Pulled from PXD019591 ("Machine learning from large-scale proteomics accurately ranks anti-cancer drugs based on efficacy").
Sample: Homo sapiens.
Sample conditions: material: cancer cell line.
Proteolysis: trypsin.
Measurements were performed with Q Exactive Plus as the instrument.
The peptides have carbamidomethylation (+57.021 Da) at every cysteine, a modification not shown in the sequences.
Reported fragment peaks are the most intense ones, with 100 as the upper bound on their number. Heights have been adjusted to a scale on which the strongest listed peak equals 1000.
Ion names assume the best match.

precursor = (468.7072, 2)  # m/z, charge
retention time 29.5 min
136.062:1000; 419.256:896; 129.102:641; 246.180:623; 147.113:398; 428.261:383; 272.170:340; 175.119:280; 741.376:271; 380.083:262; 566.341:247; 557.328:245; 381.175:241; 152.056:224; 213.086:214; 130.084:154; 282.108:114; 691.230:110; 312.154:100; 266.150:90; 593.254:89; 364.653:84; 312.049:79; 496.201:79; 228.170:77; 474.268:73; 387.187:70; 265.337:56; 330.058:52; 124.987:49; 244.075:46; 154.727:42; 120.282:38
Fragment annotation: 147.113 [y1] | 246.180 [y2] | 557.328 [y5] | 213.086 [b2] | 380.083 [b3] | 691.230 [b6] | 129.102 [y1-H2O] | 130.084 [y1-NH3] | 228.170 [y2-H2O] | 741.376 [y7-H3PO4] | 282.108 [b3-H3PO4] | 593.254 [b6-H3PO4] | 312.154 [internal PVD]
Assignment: PDS[Phospho]PVDVK
Confidence: 99%
Elemental formula: C37H62N9O17P
Calculated mass: 935.4001 Da
Precursor error: -0.3 ppm
Matched intensity: 43%
Cleavages seen: 4 of 7
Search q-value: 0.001
Protein: Protein CBFA2T1 (RUNX1T1, Q06455)
Residues: 39-46
Organism: Homo sapiens
Precursor neutral mass: 935.400 Da
Order not fixed by the main ion series: P1-D2, P4-D6